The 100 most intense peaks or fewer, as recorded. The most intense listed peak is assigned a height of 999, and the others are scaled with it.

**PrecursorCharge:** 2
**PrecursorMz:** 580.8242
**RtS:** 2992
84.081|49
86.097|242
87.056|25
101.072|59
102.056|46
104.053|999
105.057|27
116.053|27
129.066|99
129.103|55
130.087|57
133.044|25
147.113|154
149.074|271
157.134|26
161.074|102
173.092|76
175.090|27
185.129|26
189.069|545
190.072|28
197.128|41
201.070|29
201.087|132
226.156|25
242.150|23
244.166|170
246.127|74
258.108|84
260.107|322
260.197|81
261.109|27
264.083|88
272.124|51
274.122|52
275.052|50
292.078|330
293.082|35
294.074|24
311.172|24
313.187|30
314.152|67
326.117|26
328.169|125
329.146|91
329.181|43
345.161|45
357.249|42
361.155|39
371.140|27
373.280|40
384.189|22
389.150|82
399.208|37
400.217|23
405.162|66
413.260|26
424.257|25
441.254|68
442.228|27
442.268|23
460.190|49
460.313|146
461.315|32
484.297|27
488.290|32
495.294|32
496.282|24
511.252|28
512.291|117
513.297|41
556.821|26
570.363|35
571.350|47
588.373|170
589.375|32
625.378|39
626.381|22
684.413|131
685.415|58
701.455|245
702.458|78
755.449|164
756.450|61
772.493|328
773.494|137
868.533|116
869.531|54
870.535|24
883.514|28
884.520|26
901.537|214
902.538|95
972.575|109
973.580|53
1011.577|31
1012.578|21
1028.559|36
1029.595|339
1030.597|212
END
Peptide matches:
#1 MGAEAIQSLLK, 99%
Mods: none | Molecular formula: C50H89N13O16S | Monoisotopic mass: 1159.6271 Da | Mass error: +5.8 ppm | Matched intensity: 68% | Source protein: DNA-directed RNA polymerase subunit beta' (rpoC, Q7N9A3) | Organism: Photorhabdus laumondii | Precursor neutral mass: 1159.634 Da | Residues the ladder does not order: none
Matched peaks: y(1) 147.11; y(2) 260.20; y(3) 373.28; y(4) 460.31; y(5) 588.37; y(6) 701.46; y(7) 772.49; y(8) 901.54; y(9) 972.58; y(10) 1029.60; b(2) 189.07; b(3) 260.11; b(4) 389.15; b(5) 460.19; y(1)-H2O 129.10; y(1)-NH3 130.09; y(5)-H2O 570.36; y(5)-NH3 571.35; y(8)-H2O 2+ 442.27; y(10)-H2O 1011.58; b(4)-H2O 371.14; a(2) 161.07; a(4) 361.16; int. GA 129.07; int. AI-CO 157.13; int. AE-CO 173.09; int. AI 185.13; int. AE 201.09; int. IQ 242.15; int. GAE 258.11; int. AEA 272.12; int. IQS-H2O 311.17; int. AIQ 313.19; int. GAEA 329.15; int. IQS 329.18; int. AIQS 400.22; int. EAIQ 442.23; Imm-K-NH3 84.08; Imm-L/I 86.10; Imm-Q 101.07; Imm-E 102.06; Imm-M 104.05; Imm-M isotope 105.06; b(2) isotope 190.07; b(3) isotope 261.11; y(4) isotope 461.32; y(5) isotope 589.38; y(6) isotope 702.46; y(7) isotope 773.49; y(8) isotope 902.54; y(9) isotope 973.58; y(10)-H2O isotope 1012.58; y(10) isotope 1030.60

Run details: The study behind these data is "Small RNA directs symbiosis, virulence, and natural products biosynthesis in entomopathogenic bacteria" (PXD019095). The sample originates from Photorhabdus laumondii. Digestion was done with trypsin. The instrument in this experiment was Q Exactive.